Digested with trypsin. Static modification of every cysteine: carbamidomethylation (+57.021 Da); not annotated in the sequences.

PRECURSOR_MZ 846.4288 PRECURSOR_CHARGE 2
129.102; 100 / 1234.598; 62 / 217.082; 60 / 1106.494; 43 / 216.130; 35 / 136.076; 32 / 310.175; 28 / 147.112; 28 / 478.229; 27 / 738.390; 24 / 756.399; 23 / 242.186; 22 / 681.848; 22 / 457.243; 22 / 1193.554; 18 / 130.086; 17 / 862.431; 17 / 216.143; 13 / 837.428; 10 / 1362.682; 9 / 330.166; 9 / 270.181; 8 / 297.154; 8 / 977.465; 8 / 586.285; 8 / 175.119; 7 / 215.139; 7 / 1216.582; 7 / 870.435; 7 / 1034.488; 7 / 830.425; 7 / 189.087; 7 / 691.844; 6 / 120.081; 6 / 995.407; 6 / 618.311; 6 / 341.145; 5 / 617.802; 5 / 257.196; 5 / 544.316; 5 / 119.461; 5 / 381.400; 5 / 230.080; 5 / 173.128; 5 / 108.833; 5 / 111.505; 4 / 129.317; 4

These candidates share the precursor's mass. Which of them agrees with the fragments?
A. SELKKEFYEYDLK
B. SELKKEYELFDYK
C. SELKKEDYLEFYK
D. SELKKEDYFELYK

Candidate C, SELKKEDYLEFYK. Matched ions (b and y): 10 for A, 12 for B, 17 for C and 14 for D.

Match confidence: secure, 99%
Labelled peaks: 147.112: y1, 310.175: y2, 457.243: y3, 586.285: y4, 862.431: y6, 977.465: y7, 1106.494: y8, 1234.598: y9, 617.802: y9^2, 1362.682: y10, 681.848: y10^2, 738.390: y11^2, 217.082: b2, 330.166: b3, 830.425: b7, 618.311: b10^2, 691.844: b11^2, 129.102: y1-H2O, 130.086: y1-NH3, 1216.582: y9-H2O, 189.087: a2, 837.428: precursor-H2O^2, 242.186: int(LK), 257.196: int(KK), 120.081: imm. F, 136.076: imm. Y